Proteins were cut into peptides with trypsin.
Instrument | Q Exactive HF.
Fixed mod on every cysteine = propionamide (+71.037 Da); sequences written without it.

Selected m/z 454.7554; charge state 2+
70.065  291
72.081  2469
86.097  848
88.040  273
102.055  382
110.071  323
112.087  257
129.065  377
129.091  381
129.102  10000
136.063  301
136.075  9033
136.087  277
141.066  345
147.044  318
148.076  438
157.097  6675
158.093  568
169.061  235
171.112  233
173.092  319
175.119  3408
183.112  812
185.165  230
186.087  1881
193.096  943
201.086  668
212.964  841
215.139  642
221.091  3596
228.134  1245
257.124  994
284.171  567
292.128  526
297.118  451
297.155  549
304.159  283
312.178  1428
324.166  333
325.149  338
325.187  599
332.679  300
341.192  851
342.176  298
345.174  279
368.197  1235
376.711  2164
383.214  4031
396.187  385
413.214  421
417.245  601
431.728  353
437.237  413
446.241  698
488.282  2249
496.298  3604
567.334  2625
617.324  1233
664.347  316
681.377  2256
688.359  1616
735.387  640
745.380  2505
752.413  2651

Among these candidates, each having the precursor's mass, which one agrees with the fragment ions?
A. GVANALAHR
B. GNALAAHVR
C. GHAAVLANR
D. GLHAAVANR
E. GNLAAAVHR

A, i.e. GVANALAHR. Matched b and y ions: 14 for A, 1 for B, 1 for C, 2 for D and 2 for E.

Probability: 99%
Peaks accounted for:
y1+ +R: 175.119
y2+ +H: 312.178
y3+ +A: 383.214
y4+ +L: 496.298
y5+ +A: 567.334
y5++: 284.171
y6+ +N: 681.377
y6++: 341.192
y7+ +A: 752.413
y7++: 376.711
b2+ +GV: 157.097
b3+ +A: 228.134
b4+ +N: 342.176
b5+ +A: 413.214
y1-NH3+: 158.093
y6-NH3+: 664.347
y6-NH3++: 332.679
y7-NH3+: 735.387
y7-NH3++: 368.197
b4-H2O+: 324.166
b4-NH3+: 325.149
b5-NH3+: 396.187
a2+: 129.102
parent-NH3++: 446.241
internal-VA: 171.112
internal-AN: 186.087
internal-ANA: 257.124
immonium V: 72.081
immonium L/I: 86.097
immonium H: 110.071
immonium R-NH3: 112.087